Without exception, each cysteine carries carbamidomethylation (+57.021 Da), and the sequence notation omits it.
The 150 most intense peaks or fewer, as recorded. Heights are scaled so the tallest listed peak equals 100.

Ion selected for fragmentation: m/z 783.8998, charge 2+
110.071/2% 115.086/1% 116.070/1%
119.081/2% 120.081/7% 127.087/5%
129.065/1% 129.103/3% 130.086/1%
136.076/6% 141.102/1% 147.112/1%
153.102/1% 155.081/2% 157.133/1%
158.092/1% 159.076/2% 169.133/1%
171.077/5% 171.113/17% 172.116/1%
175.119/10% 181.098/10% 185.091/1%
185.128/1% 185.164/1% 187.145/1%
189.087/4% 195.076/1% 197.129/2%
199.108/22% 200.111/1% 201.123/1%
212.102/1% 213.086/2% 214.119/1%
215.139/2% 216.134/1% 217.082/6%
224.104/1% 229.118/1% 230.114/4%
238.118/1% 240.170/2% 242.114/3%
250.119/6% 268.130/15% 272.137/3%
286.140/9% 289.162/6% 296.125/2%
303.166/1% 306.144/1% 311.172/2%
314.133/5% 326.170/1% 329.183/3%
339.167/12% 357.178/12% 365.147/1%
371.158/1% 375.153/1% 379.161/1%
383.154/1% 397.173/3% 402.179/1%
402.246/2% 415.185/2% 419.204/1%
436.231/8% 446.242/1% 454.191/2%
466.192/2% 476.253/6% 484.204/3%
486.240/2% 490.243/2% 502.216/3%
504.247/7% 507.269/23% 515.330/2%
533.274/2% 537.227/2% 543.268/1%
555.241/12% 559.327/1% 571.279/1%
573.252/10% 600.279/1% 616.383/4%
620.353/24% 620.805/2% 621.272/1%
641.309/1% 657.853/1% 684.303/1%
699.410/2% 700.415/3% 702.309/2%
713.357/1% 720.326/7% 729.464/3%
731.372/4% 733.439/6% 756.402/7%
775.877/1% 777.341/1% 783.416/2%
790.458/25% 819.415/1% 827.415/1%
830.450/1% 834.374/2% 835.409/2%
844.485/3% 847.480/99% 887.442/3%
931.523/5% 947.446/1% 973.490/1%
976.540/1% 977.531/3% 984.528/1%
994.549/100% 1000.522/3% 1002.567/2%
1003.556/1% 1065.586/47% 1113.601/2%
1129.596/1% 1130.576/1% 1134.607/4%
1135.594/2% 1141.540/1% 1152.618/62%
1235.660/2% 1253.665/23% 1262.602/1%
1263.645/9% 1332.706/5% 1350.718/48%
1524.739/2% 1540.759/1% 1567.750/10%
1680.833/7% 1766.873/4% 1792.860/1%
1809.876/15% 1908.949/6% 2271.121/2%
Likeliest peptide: TDPTSAFGGIIAFNR, firm
Mods: none | Molecular formula: C70H107N19O22 | Calculated monoisotopic mass: 1565.7838 Da | Precursor mass error: +0.8 ppm | Share of listed intensity explained: 72% | Backbone bonds with an ion: 13 of 14 | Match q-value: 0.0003 | Residues whose order the peaks leave open: T1-D2
What each peak is: 175.119 y1+; 289.162 y2+; 436.231 y3+; 507.269 y4+; 620.353 y5+; 733.439 y6+; 790.458 y7+; 847.480 y8+; 994.549 y9+; 1065.586 y10+; 1152.618 y11+; 1253.665 y12+; 1350.718 y13+; 217.082 b2+; 314.133 b3+; 415.185 b4+; 502.216 b5+; 573.252 b6+; 720.326 b7+; 777.341 b8+; 947.446 b10+; 158.092 y1-NH3+; 272.137 y2-NH3+; 419.204 y3-NH3+; 490.243 y4-NH3+; 830.450 y8-NH3+; 977.531 y9-NH3+; 1134.607 y11-H2O+; 1135.594 y11-NH3+; 1235.660 y12-H2O+; 1332.706 y13-H2O+; 296.125 b3-H2O+; 397.173 b4-H2O+; 484.204 b5-H2O+; 555.241 b6-H2O+; 702.309 b7-H2O+; 189.087 a2+; 286.140 a3+; 157.133 internal IA-CO; 159.076 internal SA; 171.113 internal GI; 181.098 internal PT-H2O; 185.091 internal DP-CO; 185.128 internal IA; 199.108 internal PT; 213.086 internal DP; 306.144 internal SAF; 357.178 internal PTSA; 446.242 internal IAFN; 504.247 internal PTSAF; 120.081 F immonium; 172.116 internal GI isotope; 200.111 internal PT isotope

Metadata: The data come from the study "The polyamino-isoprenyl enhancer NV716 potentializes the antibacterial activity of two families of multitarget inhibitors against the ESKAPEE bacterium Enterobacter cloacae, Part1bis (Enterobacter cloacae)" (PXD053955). Organism: Enterobacter cloacae. The sample: strain: ATCC 23355; material: cell lysate; extract: streptavidin enrichment of click-labelled proteins. Protease: trypsin. Instrument used: Q Exactive Plus. The software merged each recognised isotope cluster into one peak at charge 1.